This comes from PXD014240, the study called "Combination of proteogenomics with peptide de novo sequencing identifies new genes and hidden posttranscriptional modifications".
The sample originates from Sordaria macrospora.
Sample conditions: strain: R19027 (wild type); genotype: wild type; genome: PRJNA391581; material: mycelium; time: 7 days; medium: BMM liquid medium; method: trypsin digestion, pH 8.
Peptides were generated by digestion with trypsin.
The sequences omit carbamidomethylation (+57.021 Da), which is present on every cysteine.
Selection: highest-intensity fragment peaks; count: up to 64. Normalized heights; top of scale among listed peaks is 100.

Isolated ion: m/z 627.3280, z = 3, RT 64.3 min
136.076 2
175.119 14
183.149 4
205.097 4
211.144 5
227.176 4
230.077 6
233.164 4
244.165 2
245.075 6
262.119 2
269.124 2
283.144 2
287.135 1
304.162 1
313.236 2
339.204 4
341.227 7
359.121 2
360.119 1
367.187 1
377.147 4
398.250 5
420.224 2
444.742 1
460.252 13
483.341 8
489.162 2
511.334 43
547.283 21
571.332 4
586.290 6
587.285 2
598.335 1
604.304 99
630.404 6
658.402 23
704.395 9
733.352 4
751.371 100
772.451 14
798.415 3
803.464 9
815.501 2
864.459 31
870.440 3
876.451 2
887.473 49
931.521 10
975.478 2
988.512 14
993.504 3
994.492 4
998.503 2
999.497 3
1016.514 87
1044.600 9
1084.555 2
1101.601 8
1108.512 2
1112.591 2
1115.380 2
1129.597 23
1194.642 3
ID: RAIGLFNDELFGSGVER
Match confidence: very strong
Monoisotopic mass: 1878.9588 Da
Mass error: +1.8 ppm
Share of listed intensity explained: 83%
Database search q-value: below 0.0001
Protein match: Glutamine amidotransferase domain-containing protein (SMACR_01038, A0A8S8ZRX7)
Location: 236-252
Organism: Sordaria macrospora
Stretches of unproven order: R1-I3, G14-V15
Peak labels: y1 175.119; y2 304.162; y4 460.252; y5 547.283; y6 604.304; y7 751.371; y8 864.459; y9 993.504; b3 341.227; b4 398.250; b5 511.334; b6 658.402; b7 772.451; b8 887.473; b9 1016.514; b10 1129.597; y2-NH3 287.135; y6-H2O 586.290; y7-H2O²⁺ 367.187; b8-NH3 870.440; b9-H2O 998.503; b9-NH3 999.497; a3 313.236; a5 483.341; a6 630.404; a10 1101.601; int. FG 205.097; int. ND 230.077; int. DE 245.075; int. FN 262.119; int. NDE 359.121; int. FND 377.147
Likely also present: LPLQVSILSER, charge 2, m/z 627.87; its peaks: b2 211.144; y6 704.395; y7 803.464; y8 931.521; y9 1044.600